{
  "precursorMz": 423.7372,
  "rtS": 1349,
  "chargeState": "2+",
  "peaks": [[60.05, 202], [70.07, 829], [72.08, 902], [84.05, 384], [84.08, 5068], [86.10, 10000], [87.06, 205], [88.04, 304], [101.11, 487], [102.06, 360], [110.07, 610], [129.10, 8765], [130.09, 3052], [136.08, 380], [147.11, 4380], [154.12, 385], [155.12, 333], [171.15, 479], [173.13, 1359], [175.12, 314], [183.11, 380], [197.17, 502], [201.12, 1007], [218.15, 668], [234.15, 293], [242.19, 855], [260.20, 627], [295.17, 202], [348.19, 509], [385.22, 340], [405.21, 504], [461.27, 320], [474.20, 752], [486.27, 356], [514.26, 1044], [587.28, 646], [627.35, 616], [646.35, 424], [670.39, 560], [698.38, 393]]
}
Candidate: LSNAISNK (prob. 0.95)
PTMs: none
Molecular formula: C35H63N11O13
Calculated mass: 845.4607 Da
Mass error: -1.0 ppm
Matched intensity: 73%
Bond coverage: 4 of 7
From protein: Vinculin (Vinc, O46037)
Neutral mass: 845.460 Da
Order taken from the database: L1-S2, N3-A4, S6-N7
Ions assigned:
147.11 → y1+
348.19 → y3+
461.27 → y4+
646.35 → y6+
201.12 → b2+
129.10 → y1-H2O+
130.09 → y1-NH3+
183.11 → b2-H2O+
173.13 → a2+
60.05 → immonium S
84.08 → immonium K-NH3
86.10 → immonium L/I
87.06 → immonium N
101.11 → immonium K

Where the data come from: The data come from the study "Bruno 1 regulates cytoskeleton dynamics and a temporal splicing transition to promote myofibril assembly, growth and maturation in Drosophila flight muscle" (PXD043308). The biological material was derived from Drosophila melanogaster. Sample conditions: material: flight muscle. Digested with trypsin. Acquisition: HCD on Q Exactive HF.